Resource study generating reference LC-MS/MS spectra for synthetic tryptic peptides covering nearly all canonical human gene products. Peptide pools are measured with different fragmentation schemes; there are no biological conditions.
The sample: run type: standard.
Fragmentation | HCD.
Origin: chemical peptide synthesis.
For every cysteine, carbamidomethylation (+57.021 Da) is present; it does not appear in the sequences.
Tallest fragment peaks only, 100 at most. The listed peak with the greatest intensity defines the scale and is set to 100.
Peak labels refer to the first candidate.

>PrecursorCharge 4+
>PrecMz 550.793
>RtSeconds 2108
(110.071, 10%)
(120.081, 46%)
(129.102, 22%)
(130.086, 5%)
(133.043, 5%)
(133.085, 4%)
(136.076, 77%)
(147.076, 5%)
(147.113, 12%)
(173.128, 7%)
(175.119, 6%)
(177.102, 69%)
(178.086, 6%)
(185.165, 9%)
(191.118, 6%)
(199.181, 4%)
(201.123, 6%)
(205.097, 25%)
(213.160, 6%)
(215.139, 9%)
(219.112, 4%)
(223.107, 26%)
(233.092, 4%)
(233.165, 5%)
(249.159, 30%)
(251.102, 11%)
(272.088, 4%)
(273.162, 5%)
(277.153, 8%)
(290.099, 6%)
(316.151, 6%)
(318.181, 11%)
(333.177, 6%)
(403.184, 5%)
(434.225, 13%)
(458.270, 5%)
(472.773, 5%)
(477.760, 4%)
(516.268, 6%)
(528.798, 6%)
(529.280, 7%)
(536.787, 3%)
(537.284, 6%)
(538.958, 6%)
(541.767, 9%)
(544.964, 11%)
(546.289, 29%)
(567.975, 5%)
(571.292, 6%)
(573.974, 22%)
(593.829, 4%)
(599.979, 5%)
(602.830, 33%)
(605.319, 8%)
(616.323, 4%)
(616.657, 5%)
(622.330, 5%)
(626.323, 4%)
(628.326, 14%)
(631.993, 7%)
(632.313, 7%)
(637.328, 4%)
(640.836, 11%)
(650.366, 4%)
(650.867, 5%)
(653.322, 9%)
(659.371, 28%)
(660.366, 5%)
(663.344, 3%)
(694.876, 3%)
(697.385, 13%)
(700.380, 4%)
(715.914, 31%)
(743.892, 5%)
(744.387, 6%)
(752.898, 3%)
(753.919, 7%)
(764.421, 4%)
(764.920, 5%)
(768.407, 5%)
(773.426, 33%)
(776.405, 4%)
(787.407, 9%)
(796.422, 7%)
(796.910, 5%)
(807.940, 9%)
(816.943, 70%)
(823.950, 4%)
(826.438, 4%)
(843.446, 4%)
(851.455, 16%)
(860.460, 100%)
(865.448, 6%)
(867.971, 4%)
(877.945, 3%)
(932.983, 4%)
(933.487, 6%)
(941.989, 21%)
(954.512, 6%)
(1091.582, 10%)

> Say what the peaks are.
110.071,imm(H)
120.081,imm(F)
129.102,y1-H2O
130.086,y1-NH3
136.076,imm(Y)
147.113,y1
177.102,a2
205.097,b2
223.107,internal YS-CO
233.092,internal YS-H2O
249.159,internal IY-CO
251.102,internal YS
272.088,internal SSD-H2O
277.153,internal IY
290.099,internal SSD
316.151,y3-NH3
318.181,b3
333.177,y3
403.184,internal SSDL
434.225,y4
477.760,y8²⁺
537.284,y9-H2O²⁺
544.964,y14³⁺
546.289,y9²⁺
573.974,y15³⁺
593.829,y10-H2O²⁺
602.830,y10²⁺
628.326,y16³⁺
650.366,y11-H2O²⁺
650.867,y11-NH3²⁺
653.322,y6-NH3
659.371,y11²⁺
715.914,y12²⁺
764.421,y13-H2O²⁺
764.920,y13-NH3²⁺
773.426,y13²⁺
807.940,y14-H2O²⁺
816.943,y14²⁺
851.455,y15-H2O²⁺
860.460,y15²⁺
932.983,y16-H2O²⁺
933.487,y16-NH3²⁺
941.989,y16²⁺
954.512,y8
1091.582,y9

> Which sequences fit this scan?
#1 GFIYSSDLLIHQRVHTGEK | 99%